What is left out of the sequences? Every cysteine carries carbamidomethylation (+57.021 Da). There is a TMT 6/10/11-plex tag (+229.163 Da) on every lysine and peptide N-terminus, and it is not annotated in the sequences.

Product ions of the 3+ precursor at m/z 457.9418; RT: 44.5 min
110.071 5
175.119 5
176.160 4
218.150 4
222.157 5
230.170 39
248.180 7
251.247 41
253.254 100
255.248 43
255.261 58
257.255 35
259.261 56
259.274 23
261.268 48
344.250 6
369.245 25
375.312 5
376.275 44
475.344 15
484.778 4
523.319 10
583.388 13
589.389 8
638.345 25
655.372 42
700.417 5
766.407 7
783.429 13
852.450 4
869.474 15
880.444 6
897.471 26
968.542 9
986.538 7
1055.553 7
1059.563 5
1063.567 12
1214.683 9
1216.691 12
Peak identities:
- 376.275: y1 +K
- 475.344: y2 +V
- 589.389: y3 +N
- 986.538: y7
- 655.372: b4
- 783.429: b5 +Q
- 897.471: b6 +N
- 700.417: y4-NH3
- 968.542: y7-H2O
- 523.319: b3-NH3
- 638.345: b4-NH3
- 766.407: b5-NH3
- 880.444: b6-NH3
- 869.474: a6
- 230.170: cleaved tag
Best hit: RPGDQNVK, 0.99
Modified residues: only the fixed ones
Monoisotopic mass: 1370.8036 Da
Mass error: -0.0 ppm
Intensity explained: 33%
Backbone bonds with an ion: 5 of 7
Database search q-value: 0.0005
Protein: SWI/SNF-related matrix-associated actin-dependent regulator of chromatin subfamily D (MGAL_10B057459, A0A8B6ED93)
Location: 269-276
Organism: Mytilus galloprovincialis
Precursor neutral mass: 1370.804 Da
Residues whose order the peaks leave open: P2-D4

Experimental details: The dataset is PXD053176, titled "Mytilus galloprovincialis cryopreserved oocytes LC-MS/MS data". The biological material was derived from Mytilus galloprovincialis. Conditions of this sample: material: oocytes; multiplexed conditions: seawater control, DMSO 1.5 M, ethylene glycol 1.5 M, each cryoprotectant with flash freezing or monitored slow freezing; fraction: 4. Digestion enzyme: trypsin. Measured on LTQ Orbitrap Elite.